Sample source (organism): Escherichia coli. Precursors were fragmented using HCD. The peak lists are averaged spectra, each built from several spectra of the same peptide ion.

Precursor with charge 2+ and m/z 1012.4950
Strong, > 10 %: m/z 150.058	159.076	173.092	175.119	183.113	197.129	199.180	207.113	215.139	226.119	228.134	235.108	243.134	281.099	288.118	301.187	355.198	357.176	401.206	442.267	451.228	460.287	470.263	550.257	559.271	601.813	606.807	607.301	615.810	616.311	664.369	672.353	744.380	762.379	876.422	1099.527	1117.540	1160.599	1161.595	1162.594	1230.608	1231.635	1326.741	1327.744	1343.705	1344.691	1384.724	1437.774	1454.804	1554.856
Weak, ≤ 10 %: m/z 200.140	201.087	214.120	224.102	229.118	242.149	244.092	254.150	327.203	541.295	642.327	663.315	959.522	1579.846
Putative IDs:
1) YAGQDKVNPGSIILSAEMM (0.99)
Formula: C87H142N22O29S2 | Calculated mass: 2022.9754 Da | Bonds covered: 9 of 18 | Species: Escherichia coli
Peak identities:
m/z 150.06: y(1)
m/z 281.10: y(2)
m/z 235.11: b(2)
m/z 663.32: b(6)
m/z 762.38: b(7)
m/z 876.42: b(8)
m/z 1117.54: b(11)
m/z 559.27: b(11)++
m/z 1230.61: b(12)
m/z 615.81: b(12)++
m/z 1343.71: b(13)
m/z 672.35: b(13)++
m/z 1099.53: b(11)-H2O
m/z 550.26: b(11)-H2O++
m/z 606.81: b(12)-H2O++
m/z 607.30: b(12)-NH3++
m/z 207.11: a(2)
m/z 288.12: SAE internal
m/z 355.20: PGSI internal
m/z 401.21: LSAE internal
m/z 616.31: b(12)++ isotope
m/z 1344.69: b(13) isotope